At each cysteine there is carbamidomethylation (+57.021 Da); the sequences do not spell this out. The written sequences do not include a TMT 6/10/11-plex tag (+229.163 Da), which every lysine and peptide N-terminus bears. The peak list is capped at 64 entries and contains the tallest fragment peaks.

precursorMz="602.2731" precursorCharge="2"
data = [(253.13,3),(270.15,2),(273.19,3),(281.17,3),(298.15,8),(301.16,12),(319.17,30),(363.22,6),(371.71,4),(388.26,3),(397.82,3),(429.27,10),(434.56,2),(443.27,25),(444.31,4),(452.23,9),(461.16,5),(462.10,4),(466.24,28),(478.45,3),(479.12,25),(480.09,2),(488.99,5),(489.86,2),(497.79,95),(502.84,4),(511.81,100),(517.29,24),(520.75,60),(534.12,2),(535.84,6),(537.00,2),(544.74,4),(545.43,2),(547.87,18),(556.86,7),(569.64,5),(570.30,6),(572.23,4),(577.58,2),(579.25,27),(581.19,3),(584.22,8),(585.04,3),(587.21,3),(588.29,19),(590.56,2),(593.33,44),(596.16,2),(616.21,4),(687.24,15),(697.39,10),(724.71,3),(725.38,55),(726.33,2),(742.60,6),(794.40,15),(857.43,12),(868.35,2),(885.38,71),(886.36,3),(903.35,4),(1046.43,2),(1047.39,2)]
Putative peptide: ASEAHCHY
Certainty: high, 99%
Alternatives: nothing close
Modified residues: only the fixed ones; Precursor mass error: -2.1 ppm; Explained intensity: 56%; Bonds covered: 7 of 7; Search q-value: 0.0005; Protein: Peroxisomal acyl-coenzyme A oxidase 1 (Acox1, P07872); Location: 526-533; Measured neutral mass: 1202.532 Da; Order not fixed by the main ion series: none
Assignments: 319.17 = y2 | 479.12 = y3 | 616.21 = y4 | 687.24 = y5 | 903.35 = y7 | 452.23 = y7 2+ | 301.16 = b1 | 388.26 = b2 | 517.29 = b3 | 588.29 = b4 | 725.38 = b5 | 885.38 = b6 | 511.81 = b7 2+ | 461.16 = y3-H2O | 570.30 = b4-H2O | 273.19 = a1 | 697.39 = a5 | 857.43 = a6 | 443.27 = b6 2+ or y7-H2O 2+ | 593.33 = prec-H2O 2+ | 480.09 = y3 isotope | 726.33 = b5 isotope | 886.36 = b6 isotope

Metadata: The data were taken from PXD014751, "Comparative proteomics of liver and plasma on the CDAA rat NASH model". Organism of origin: Rattus norvegicus. Experimental condition: strain: Han Wistar (RjHan:WI); time: 12 weeks on diet; diet: CDAA and CSAA animals mixed in one TMT plex. Proteins were subjected to digestion with trypsin. Run on Orbitrap Fusion Lumos, fragmented with CID. The fragment scans are low resolution (about ±0.5 m/z).